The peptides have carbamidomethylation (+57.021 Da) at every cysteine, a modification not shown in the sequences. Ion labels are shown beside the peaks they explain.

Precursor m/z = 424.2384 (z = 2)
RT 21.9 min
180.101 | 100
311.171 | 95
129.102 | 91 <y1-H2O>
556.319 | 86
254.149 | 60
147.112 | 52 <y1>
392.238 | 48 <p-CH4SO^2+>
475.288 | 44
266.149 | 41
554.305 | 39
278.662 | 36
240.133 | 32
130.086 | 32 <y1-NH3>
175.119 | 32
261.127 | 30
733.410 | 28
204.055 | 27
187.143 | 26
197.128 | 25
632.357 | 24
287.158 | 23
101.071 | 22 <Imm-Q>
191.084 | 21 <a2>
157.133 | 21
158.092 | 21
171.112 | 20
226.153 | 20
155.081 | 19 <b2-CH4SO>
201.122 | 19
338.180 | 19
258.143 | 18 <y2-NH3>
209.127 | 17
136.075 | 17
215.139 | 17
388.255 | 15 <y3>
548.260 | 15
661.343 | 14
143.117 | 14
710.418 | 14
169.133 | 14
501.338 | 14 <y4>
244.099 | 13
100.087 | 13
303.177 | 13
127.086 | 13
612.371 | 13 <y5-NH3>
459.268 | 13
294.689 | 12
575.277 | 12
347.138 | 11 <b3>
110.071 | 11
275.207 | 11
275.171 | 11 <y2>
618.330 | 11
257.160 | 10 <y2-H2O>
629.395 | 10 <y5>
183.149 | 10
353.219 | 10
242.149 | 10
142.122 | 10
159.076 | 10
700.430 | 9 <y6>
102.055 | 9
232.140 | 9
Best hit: M(+15.99)AQILQK (good)
Molecular formula: C36H66N10O11S | Monoisotopic mass: 846.4633 Da | Intensity explained: 25% | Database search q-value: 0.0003 | Neutral mass: 846.462 Da | Residues the ladder does not order: none

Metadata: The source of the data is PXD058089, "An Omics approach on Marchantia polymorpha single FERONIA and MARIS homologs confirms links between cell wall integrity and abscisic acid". Sample: Marchantia polymorpha. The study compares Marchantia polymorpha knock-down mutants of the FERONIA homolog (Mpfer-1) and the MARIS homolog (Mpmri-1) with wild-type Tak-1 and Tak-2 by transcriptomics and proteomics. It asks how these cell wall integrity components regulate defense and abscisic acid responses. Experimental condition: run type: fraction series; material: thallus with rhizoids; pooled conditions: Tak-1, Tak-2, Mpfer-1, Mpmri-1; extract: strong cation exchange fractionation; fraction: SCX fraction 7. The digest was prepared with trypsin. Mass spectrometer Q Exactive Plus, fragmentation HCD.